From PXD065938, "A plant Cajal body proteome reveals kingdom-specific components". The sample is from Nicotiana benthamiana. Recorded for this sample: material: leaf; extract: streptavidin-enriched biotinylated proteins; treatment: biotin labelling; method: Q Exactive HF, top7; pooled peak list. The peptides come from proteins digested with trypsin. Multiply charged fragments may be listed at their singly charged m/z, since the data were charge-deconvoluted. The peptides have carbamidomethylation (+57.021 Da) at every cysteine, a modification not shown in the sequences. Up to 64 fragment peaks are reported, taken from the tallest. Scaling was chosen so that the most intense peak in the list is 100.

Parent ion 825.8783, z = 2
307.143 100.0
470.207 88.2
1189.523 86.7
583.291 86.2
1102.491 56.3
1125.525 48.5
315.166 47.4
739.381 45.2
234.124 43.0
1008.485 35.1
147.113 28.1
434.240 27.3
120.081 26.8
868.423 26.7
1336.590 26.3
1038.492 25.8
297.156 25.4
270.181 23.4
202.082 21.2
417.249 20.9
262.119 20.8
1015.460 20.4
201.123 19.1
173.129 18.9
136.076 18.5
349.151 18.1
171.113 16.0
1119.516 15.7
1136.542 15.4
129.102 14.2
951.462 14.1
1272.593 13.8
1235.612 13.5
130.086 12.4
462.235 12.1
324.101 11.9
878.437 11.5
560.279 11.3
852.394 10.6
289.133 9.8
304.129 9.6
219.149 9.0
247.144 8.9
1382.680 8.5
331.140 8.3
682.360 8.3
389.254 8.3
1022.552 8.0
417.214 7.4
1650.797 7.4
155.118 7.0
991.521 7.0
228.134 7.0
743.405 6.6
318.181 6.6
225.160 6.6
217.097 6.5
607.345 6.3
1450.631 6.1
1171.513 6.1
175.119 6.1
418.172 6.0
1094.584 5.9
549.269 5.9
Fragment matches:
147.113  y1
307.143  y2
470.207  y3
583.291  y4
682.360  y5
739.381  y6
868.423  y7
1015.460  y8
1102.491  y9
1189.523  y10
1336.590  y11
1450.631  y12
201.123  b2
315.166  b3
462.235  b4
549.269  b5
129.102  y1-H2O
130.086  y1-NH3
289.133  y2-H2O
951.462  y8-CH4SO
1038.492  y9-CH4SO
1125.525  y10-CH4SO
1171.513  y10-H2O
1272.593  y11-CH4SO
297.156  b3-H2O
173.129  a2
434.240  a4
202.082  SN internal
234.124  NF-CO internal
262.119  NF internal
270.181  GVL internal
324.101  YC internal
331.140  SNF-H2O internal
349.151  SNF internal
120.081  imm. F
136.076  imm. Y
Likeliest peptide: LSNFSSM[Oxidation]EGVLYCK, probability 99%
Chemical formula: C71H111N17O24S2; Theoretical neutral mass: 1649.7429 Da; Precursor mass error: -0.5 ppm; Explained intensity: 79%; Backbone bonds with an ion: 12 of 13; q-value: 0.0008; Protein: Pollen-specific protein SF3-like (LOC104234495, A0A1U7XIS4); Neutral mass: 1649.742 Da; Residues whose order the peaks leave open: L1-S2